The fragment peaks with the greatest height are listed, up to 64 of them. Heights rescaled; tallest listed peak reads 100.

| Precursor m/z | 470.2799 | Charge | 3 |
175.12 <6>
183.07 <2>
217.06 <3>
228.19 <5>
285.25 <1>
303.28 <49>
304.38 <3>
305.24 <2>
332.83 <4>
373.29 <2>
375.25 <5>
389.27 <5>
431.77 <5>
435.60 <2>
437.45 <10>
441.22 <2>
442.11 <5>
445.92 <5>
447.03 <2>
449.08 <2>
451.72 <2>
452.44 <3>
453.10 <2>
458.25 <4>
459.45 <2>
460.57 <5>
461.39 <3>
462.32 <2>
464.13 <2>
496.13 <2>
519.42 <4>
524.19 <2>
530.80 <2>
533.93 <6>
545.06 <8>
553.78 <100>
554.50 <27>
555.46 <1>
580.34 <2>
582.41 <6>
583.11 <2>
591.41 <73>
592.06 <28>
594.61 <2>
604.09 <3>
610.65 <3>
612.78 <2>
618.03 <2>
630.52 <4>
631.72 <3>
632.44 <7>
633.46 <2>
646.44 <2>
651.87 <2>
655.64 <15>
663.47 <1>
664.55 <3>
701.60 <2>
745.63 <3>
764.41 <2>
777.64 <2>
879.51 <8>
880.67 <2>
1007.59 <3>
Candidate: VKDALHLLTDKR
Est. probability: 0.99
Modified residues: none
Molecular formula: C62H109N19O18
Precursor error: -1.4 ppm
Share of listed intensity explained: 62%
Cleavages seen: 8 of 11
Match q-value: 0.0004
From protein: AraC family transcriptional regulator (BatF92_31980, A0A0P0F2J8)
Organism: Bacteroides thetaiotaomicron
Order taken from the database: A4-H6, T9-D10
Fragment annotation: 175.12 is y1+, 228.19 is b2+, 303.28 is y2+, 389.27 is b7++, 445.92 is b8++, 519.42 is y4+, 533.93 is y9++, 545.06 is b10-H2O++, 553.78 is b10++, 582.41 is y10-H2O++, 591.41 is y10++, 632.44 is y5+, 633.46 is y5+ isotope, 655.64 is y11++, 664.55 is b6+, 745.63 is y6+

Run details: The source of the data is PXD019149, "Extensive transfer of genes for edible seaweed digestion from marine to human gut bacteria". Organism: Bacteroides thetaiotaomicron. Bacteroides thetaiotaomicron strain 3731 was grown on seaweed-derived carrageenan or galactose as the sole carbon source, in triplicate. Soluble, secreted and membrane proteomes were enriched and analysed by LC-MS/MS to find proteins used in seaweed polysaccharide degradation. Experimental condition: strain: 3731. Proteins were subjected to digestion with trypsin. Fragmentation by CID; spectra measured on LTQ Orbitrap Classic. Fragment masses are of low resolution, good to about 0.5 m/z.